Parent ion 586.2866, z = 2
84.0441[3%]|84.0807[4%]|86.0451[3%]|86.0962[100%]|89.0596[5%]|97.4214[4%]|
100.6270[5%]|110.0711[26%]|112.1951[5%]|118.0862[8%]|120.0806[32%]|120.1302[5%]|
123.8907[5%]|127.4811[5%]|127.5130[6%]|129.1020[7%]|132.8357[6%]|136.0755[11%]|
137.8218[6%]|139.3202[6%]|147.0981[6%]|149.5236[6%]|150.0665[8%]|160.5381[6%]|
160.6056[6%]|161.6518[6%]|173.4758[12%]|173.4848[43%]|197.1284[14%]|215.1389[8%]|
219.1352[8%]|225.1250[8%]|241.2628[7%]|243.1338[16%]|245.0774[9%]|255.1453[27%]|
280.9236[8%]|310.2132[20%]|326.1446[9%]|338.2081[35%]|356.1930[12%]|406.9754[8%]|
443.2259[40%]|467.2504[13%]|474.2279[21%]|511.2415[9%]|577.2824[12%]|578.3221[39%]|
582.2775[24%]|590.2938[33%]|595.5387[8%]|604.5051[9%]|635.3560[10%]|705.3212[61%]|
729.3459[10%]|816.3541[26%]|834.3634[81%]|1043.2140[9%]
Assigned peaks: y1 +V = 118.0862, y2 +H = 255.1453, y3 +T = 356.1930, y4 +S = 443.2259, y5 +F = 590.2938, y6 +D = 705.3212, y7 +E = 834.3634, y8²⁺ +I = 474.2279, b2 +[Gln->pyro-Glu]-QL = 225.1250, b3 +I = 338.2081, b4 +E = 467.2504, b5 +D = 582.2775, b6 +F = 729.3459, y7-H2O = 816.3541, a1 = 84.0441, a2 = 197.1284, a3 = 310.2132, precursor-H2O²⁺ = 577.2824, int IE-CO = 215.1389, int IE = 243.1338, int ED = 245.0774, int STH = 326.1446, imm. L/I = 86.0962, imm. H = 110.0711, imm. F = 120.0806
Best candidate: [Gln->pyro-Glu]-QLIEDFSTHV
Certainty: 0.99
Competing matches: none close
Modifications: cyclisation to pyroglutamate on the N-terminus | Theoretical neutral mass: 1170.5557 Da | Precursor mass error: +2.5 ppm | Explained intensity: 69% | Measured neutral mass: 1170.559 Da | Stretches of unproven order: Q1-L2

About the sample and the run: The origin of the sample is Homo sapiens. Recorded for this sample: run type: fraction series; strain: SK-N-MC expressing HLA-A*02:01; material: cells; health: Ewing sarcoma; treatment: interferon gamma; dose: 100 IU/mL; time: 24 h; extract: HLA class I peptides (bb7.2 immunoprecipitation); fraction: 2. No enzymatic digestion preceded the measurement of these peptides. The mass spectrometer used was Orbitrap Fusion, with HCD as the fragmentation method.